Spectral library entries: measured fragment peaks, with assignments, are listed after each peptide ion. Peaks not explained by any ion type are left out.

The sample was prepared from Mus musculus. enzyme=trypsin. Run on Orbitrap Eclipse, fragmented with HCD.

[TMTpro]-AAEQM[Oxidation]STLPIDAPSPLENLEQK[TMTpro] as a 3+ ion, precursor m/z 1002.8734
183.1492	59 "LP-CO internal"
211.1443	30 "LP internal"
305.2148	14 "tag ion"
326.1710	65 "PID internal"
340.1864	15 "PLE internal"
376.2513	24 "b1"
397.2079	16 "PIDA internal"
447.2890	73 "b2"
451.3203	75 "y1"
576.3314	71 "b3"
579.3778	36 "y2"
704.3896	100 "b4"
708.4197	25 "y3"
729.9103	16 "y10++"
821.5075	25 "y4"
851.4236	31 "b5"
928.0088	18 "y14++"
935.5472	26 "y5"
1021.4873	24 "b7-H2O"
1039.5037	33 "b7"
1064.5894	14 "y6"
1088.5906	25 "b8-CH4SO"
1124.5924	17 "a8"
1152.5902	37 "b8"
1274.7272	21 "y8"
1275.7247	23 "y8 iso1"
1458.8080	25 "y10"
Assignment confidence: secure, 99%

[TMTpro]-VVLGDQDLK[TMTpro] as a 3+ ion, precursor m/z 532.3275
145.0610	3 "GD-CO internal"
173.0559	5 "GD internal"
201.1234	2 "DL-CO internal"
229.1186	3 "DL internal"
301.1146	10 "GDQ internal"
305.2148	9 "tag ion"
376.2885	7 "a1"
395.2435	6 "y4-H2O++"
404.2834	42 "b1"
451.3203	100 "y1"
475.3567	4 "a2"
503.3517	89 "b2"
588.4410	4 "a3"
616.4356	57 "b3"
661.4203	6 "y3-H2O"
679.4312	20 "y3"
760.4894	4 "a5"
788.4839	25 "b5"
790.4637	3 "y4-NH3"
898.5322	3 "b6-H2O"
916.5424	10 "b6"
Assignment confidence: probable, 95%

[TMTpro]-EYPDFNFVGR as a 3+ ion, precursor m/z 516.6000
120.0810	71 "immonium F"
136.0759	29 "immonium Y"
158.0925	5 "y1-NH3"
175.1192	14 "y1"
185.0922	6 "PD-CO internal"
213.0873	23 "PD internal"
215.1142	7 "y2-NH3"
232.1407	18 "y2"
234.1239	6 "FN-CO internal"
262.1189	13 "FN internal"
305.2147	10 "tag ion"
314.1815	9 "y3-NH3"
331.2092	29 "y3"
406.2627	13 "a1"
409.1878	4 "FNF internal"
434.2576	98 "b1"
478.2777	47 "y4"
569.3261	26 "a2"
575.2942	13 "y5-NH3"
579.3102	4 "b2-H2O"
592.3207	50 "y5"
597.3210	100 "b2"
722.3628	13 "y6-NH3"
739.3893	40 "y6"
809.4008	70 "b4"
837.3896	12 "y7-NH3"
854.4161	30 "y7"
934.4428	5 "y8-NH3"
951.4688	10 "y8"
956.4683	6 "b5"
1070.5110	4 "b6"
Assignment confidence: secure, 99%

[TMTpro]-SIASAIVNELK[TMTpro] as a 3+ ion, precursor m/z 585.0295
214.1186	6 "VN internal"
216.0979	3 "NE-CO internal"
226.0821	5 "NE-H2O internal"
244.0927	8 "NE internal"
305.2145	12 "tag ion"
392.2465	13 "b1"
451.3200	63 "y1"
487.3206	2 "b2-H2O"
505.3307	21 "b2"
564.4041	30 "y2"
576.3675	24 "b3"
635.4058	3 "a4"
645.3890	39 "b4-H2O"
663.3998	46 "b4"
675.4363	4 "y3-H2O"
693.4464	11 "y3"
706.4423	11 "a5"
716.4258	23 "b5-H2O"
734.4370	100 "b5"
790.4619	3 "y4-NH3"
807.4897	20 "y4"
819.5296	5 "a6"
847.5206	39 "b6"
889.5339	5 "y5-NH3"
946.5925	4 "b7"
Assignment confidence: secure, 99%

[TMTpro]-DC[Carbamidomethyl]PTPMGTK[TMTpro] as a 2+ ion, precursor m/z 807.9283
305.2141	25 "tag ion"
419.2426	4 "y5++"
420.2407	51 "b1"
451.3192	30 "y1"
552.2759	20 "a2"
552.3669	13 "y2"
580.2706	37 "b2"
609.3876	33 "y3"
677.3232	7 "b3"
740.4263	13 "y4"
750.3756	17 "a4"
760.3600	6 "b4-H2O"
778.3702	45 "b4"
798.9249	5 "parent-H2O++"
819.4688	5 "y5-H2O"
837.4797	100 "y5"
938.5278	9 "y6"
978.4684	7 "a6"
1006.4613	15 "b6"
1017.5729	4 "y7-H2O"
1035.4861	3 "a7"
1035.5792	33 "y7"
1063.4834	11 "b7"
1164.5327	7 "b8"
1195.6097	24 "y8"
Assignment confidence: secure, 99%